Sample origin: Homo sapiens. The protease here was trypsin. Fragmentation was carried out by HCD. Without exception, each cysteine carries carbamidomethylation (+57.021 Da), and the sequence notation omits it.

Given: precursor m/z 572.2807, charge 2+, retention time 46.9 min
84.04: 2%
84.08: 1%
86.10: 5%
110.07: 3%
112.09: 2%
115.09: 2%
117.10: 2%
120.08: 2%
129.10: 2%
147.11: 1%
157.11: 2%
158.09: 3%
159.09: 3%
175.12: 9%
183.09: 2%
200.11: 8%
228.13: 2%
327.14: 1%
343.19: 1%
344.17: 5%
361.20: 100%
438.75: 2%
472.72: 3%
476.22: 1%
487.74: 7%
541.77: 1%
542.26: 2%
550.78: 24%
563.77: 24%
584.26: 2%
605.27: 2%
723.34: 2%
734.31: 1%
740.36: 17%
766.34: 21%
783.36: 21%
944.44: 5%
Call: (+43.01)-RPLEEDWR
Est. probability: 99%
Close rivals: none found
Mods: carbamylation on the N-terminus; Formula: C49H74N16O16; Explained intensity: 75%; Bond coverage: 6 of 7; Protein: RNA-binding protein 12B (RBM12B, Q8IXT5); Location: 621-628; Protein's organism: Homo sapiens; Residues whose order the peaks leave open: P2-L3
Peaks accounted for: 175.12 = y1+; 361.20 = y2+; 476.22 = y3+; 605.27 = y4+; 734.31 = y5+; 944.44 = y7+; 472.72 = y7++; 200.11 = b1+; 783.36 = b6+; 157.11 = y1-H2O+; 158.09 = y1-NH3+; 343.19 = y2-H2O+; 344.17 = y2-NH3+; 766.34 = b6-NH3+; 563.77 = precursor-NH3++; 584.26 = internal-PLEED; 84.04 = Imm-E-H2O; 86.10 = Imm-L/I; 112.09 = Imm-R-NH3; 159.09 = Imm-W